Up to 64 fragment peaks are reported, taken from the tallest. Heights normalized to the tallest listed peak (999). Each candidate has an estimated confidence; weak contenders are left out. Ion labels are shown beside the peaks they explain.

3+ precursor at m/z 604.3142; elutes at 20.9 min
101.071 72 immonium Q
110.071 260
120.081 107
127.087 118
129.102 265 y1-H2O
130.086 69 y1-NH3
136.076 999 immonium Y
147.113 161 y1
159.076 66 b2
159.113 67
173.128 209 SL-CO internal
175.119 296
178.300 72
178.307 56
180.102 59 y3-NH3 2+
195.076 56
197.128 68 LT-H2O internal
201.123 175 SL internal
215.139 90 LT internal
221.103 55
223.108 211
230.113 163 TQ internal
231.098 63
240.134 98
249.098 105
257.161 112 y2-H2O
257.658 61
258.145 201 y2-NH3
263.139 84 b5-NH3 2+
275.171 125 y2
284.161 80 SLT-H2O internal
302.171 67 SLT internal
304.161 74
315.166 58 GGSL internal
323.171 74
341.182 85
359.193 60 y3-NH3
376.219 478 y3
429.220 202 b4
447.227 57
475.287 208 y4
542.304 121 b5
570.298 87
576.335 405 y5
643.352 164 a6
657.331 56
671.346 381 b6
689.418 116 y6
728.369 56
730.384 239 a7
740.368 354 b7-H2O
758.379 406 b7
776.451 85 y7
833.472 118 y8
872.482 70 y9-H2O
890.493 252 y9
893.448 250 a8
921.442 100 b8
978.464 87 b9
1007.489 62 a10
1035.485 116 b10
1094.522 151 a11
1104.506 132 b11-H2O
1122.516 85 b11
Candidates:
1. TGNRLESYGGSLTVTQK (99%)
Calculated monoisotopic mass: 1809.9221 Da
Precursor mass error: -0.7 ppm
Intensity explained: 79%
Bonds covered: 14 of 16
Source protein: Basement membrane-specific heparan sulfate proteoglycan core protein (O3P69_003490, A0AAW0UMJ9)
Residues: 810-826
Cleavage: one end was not made by the enzyme

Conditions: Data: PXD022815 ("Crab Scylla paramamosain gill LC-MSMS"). This one is from Scylla paramamosain. Peptides were generated by digestion with trypsin. Measured on Orbitrap Fusion Lumos (HCD).